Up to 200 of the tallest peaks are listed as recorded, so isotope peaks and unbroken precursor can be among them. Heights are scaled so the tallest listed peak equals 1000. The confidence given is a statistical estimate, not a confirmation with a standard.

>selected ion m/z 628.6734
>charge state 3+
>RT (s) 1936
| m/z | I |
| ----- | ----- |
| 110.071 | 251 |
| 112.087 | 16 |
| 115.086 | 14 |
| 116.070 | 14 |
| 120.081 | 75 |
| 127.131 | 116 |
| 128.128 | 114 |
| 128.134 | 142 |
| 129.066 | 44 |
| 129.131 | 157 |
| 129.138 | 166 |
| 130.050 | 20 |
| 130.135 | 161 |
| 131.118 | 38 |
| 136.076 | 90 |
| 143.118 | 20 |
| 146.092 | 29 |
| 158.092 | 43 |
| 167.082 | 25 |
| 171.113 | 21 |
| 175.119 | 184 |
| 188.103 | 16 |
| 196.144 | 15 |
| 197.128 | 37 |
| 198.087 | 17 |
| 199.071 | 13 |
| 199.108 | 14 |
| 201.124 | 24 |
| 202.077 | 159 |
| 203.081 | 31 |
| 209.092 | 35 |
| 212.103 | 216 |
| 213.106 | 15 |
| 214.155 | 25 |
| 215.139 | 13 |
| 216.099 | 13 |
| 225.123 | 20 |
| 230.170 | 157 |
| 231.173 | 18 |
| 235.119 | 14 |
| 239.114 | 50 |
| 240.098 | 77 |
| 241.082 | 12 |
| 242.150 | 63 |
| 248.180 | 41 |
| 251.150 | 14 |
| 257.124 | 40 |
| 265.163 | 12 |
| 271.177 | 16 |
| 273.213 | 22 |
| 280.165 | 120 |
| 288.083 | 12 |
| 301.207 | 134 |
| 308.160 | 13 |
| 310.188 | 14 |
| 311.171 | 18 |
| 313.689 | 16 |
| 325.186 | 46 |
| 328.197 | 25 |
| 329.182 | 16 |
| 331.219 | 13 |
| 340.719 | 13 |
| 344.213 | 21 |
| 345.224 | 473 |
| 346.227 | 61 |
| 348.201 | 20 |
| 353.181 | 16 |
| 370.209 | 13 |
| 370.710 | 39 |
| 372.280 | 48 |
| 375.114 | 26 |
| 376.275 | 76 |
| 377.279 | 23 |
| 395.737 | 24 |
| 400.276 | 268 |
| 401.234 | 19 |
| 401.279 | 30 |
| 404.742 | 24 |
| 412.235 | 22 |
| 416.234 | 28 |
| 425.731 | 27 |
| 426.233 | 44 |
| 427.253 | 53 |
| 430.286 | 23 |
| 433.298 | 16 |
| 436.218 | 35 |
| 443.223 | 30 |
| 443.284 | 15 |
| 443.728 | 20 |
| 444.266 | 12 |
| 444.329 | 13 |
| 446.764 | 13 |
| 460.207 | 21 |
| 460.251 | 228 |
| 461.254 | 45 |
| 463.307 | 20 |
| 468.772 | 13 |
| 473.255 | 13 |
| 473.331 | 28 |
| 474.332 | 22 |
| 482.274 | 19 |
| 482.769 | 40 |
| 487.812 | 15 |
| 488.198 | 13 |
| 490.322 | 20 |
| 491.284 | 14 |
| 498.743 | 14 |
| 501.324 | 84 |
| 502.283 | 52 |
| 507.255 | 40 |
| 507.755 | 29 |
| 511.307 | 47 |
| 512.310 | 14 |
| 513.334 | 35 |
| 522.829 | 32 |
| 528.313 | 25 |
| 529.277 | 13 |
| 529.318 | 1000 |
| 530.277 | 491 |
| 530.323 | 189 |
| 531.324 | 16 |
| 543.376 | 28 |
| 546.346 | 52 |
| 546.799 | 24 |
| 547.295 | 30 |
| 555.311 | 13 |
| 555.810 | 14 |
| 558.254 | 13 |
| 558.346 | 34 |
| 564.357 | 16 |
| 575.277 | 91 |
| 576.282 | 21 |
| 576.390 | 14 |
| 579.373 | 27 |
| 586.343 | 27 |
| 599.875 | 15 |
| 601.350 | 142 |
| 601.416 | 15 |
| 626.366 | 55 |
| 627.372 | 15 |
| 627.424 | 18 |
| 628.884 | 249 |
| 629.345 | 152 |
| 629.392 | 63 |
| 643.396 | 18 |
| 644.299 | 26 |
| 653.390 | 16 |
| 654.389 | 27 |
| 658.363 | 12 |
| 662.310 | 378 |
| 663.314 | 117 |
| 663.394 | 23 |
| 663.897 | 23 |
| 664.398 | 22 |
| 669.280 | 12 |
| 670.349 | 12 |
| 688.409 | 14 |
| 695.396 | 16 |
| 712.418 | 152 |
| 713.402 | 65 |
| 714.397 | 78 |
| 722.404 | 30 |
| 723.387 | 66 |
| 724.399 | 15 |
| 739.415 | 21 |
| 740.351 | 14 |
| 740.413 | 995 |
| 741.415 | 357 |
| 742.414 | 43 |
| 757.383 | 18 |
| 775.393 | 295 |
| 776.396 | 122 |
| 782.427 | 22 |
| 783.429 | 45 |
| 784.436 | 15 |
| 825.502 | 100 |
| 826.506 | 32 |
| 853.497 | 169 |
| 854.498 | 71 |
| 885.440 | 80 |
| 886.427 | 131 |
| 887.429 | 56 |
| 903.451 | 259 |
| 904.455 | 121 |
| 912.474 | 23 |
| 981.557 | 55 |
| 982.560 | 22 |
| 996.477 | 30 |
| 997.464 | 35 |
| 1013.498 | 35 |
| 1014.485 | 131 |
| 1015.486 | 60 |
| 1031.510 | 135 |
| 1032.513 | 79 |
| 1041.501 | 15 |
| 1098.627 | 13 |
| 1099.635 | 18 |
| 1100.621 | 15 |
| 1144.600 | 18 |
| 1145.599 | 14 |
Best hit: [+229.1629]-AVEPNIQQLSDDGLR
Probability correct: 99%
Not ruled out: none close
Mods: a TMT 6/10/11-plex tag on the N-terminus
Calculated mass: 1882.9951 Da
Matched intensity: 67%
Bond coverage: 13 of 14
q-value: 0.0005
Precursor neutral mass: 1882.998 Da
Fragment annotation: [(112.087, "imm R-NH3"), (127.131, "reporter ion"), (128.128, "reporter ion"), (128.134, "reporter ion"), (129.131, "reporter ion"), (129.138, "reporter ion"), (130.135, "reporter ion"), (143.118, "internal-GL-CO"), (158.092, "y1-NH3"), (171.113, "internal-GL"), (175.119, "y1"), (201.124, "internal-LS"), (212.103, "internal-PN"), (213.106, "internal-PN isotope"), (214.155, "internal-IQ-CO"), (230.170, "tag ion"), (231.173, "tag ion isotope"), (242.150, "internal-IQ"), (257.124, "internal-QQ"), (271.177, "y2-NH3"), (273.213, "a1"), (288.083, "internal-DDG"), (301.207, "b1"), (311.171, "internal-QLS-H2O"), (325.186, "internal-PNI"), (328.197, "y3-NH3"), (329.182, "internal-QLS"), (345.224, "y3"), (346.227, "y3 isotope"), (370.209, "internal-IQQ"), (372.280, "a2"), (375.114, "internal-SDDG"), (400.276, "b2"), (401.279, "b2 isotope"), (443.223, "y4-NH3"), (460.251, "y4"), (461.254, "y4 isotope"), (501.324, "a3"), (507.255, "y9-H2O++"), (507.755, "y9-H2O++ isotope"), (511.307, "b3-H2O"), (512.310, "b3-H2O isotope"), (529.318, "b3"), (530.323, "b3 isotope"), (531.324, "b3 2nd isotope"), (558.254, "y5-NH3"), (575.277, "y5"), (576.282, "y5 isotope"), (626.366, "b4"), (627.372, "b4 isotope"), (644.299, "y6-H2O"), (662.310, "y6"), (663.314, "y6 isotope"), (712.418, "a5"), (722.404, "b5-H2O"), (723.387, "b5-NH3"), (740.413, "b5"), (741.415, "b5 isotope"), (742.414, "b5 2nd isotope"), (757.383, "y7-H2O"), (775.393, "y7"), (776.396, "y7 isotope"), (825.502, "a6"), (826.506, "a6 isotope"), (853.497, "b6"), (854.498, "b6 isotope"), (885.440, "y8-H2O"), (886.427, "y8-NH3"), (887.429, "y8-NH3 isotope"), (903.451, "y8"), (904.455, "y8 isotope"), (981.557, "b7"), (982.560, "b7 isotope"), (1013.498, "y9-H2O"), (1014.485, "y9-NH3"), (1015.486, "y9-NH3 isotope"), (1031.510, "y9"), (1032.513, "y9 isotope"), (1144.600, "y10"), (1145.599, "y10 isotope")]

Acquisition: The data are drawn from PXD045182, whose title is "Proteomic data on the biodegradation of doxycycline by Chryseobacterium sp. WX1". Sample origin: Chryseobacterium sp. P567. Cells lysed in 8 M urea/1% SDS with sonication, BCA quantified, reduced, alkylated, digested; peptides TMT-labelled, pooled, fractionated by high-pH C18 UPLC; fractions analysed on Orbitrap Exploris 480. Sample conditions: strain: WX1; material: cells; time: 24 h; medium: doxycycline degradation medium. The protein sample was treated with trypsin for digestion. The fragmentation method was HCD, and the measurements were made on Orbitrap Exploris 480.